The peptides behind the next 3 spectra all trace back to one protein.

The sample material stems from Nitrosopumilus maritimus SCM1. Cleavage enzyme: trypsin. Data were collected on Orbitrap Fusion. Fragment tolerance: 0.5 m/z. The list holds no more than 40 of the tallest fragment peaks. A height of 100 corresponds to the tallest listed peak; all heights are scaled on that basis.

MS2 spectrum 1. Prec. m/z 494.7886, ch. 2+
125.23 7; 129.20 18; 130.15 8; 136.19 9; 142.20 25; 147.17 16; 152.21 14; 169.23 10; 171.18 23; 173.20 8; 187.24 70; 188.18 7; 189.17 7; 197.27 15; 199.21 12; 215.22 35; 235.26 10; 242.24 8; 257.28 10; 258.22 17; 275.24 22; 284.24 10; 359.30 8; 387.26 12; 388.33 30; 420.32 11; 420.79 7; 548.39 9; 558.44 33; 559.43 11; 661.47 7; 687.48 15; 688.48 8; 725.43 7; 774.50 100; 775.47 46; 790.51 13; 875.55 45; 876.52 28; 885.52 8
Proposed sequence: LTSEGIIQK
Reliability: 99%
What each peak is:
y(1) +K	147.17
y(2) +Q	275.24
y(3) +I	388.33
y(5) +GI	558.44
y(6) +E	687.48
y(7) +S	774.50
y(8) +T	875.55
b(2) +LT	215.22
y(1)-H2O	129.20
y(2)-H2O	257.28
y(2)-NH3	258.22
b(2)-H2O	197.27
b(3)-H2O	284.24
a(2)	187.24
y(5) M+1	559.43
y(6) M+1	688.48
y(7) M+1	775.47
y(8) M+1	876.52

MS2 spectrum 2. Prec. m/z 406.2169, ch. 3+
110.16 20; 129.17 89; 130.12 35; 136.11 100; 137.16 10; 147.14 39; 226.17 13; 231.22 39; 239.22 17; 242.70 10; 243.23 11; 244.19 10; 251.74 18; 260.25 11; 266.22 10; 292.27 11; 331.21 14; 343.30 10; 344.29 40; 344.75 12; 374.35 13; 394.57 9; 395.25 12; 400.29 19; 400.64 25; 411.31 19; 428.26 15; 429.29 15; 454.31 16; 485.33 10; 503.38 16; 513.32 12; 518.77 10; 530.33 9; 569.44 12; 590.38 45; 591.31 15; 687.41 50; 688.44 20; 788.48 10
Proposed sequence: YKHTPSENLK
Reliability: 99%
What each peak is:
y(1) +K	147.14
y(2) +L	260.25
y(3) +N	374.35
y(4) +E	503.38
y(5) +S	590.38
y(6) +P	687.41
y(6)++	344.29
y(7) +T	788.48
b(2) +YK	292.27
b(4) +HT	530.33
y(1)-H2O	129.17
y(2)-NH3	243.23
y(4)-H2O	485.33
y(8)-H2O++	454.31
b(3)-H2O	411.31
b(4)-NH3	513.32
parent-H2O+++	400.29
immonium H	110.16
immonium Y	136.11
y(5) M+1	591.31
y(6) M+1	688.44

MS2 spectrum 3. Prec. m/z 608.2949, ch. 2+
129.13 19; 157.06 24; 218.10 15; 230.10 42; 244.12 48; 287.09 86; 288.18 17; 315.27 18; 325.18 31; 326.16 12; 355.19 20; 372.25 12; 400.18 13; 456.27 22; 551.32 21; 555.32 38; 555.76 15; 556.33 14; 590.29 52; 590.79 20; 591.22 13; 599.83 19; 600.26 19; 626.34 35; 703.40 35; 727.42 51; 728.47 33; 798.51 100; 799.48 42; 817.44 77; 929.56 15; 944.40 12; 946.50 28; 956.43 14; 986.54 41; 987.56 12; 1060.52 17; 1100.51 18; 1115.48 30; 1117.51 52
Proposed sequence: DNGMATAVTHAK
Reliability: 99%
What each peak is:
y(2) +AK	218.10
y(3) +H	355.19
y(4) +T	456.27
y(5) +V	555.32
y(6) +A	626.34
y(7) +T	727.42
y(8) +A	798.51
y(9) +M	929.56
y(10) +G	986.54
y(11) +N	1100.51
b(2) +DN	230.10
b(3) +G	287.09
b(6) +MAT	590.29
y(1)-H2O	129.13
b(4)-H2O	400.18
parent-NH3++	600.26
y(8) M+1	799.48
y(10) M+1	987.56

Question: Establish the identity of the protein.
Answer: Threonine synthase (Nmar_0833, A9A5L8).

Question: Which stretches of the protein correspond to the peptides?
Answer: YKHTPSENLK (37-46), DNGMATAVTHAK (134-145), LTSEGIIQK (402-410).

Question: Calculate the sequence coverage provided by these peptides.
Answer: 7%, that is 31 of 445 residues.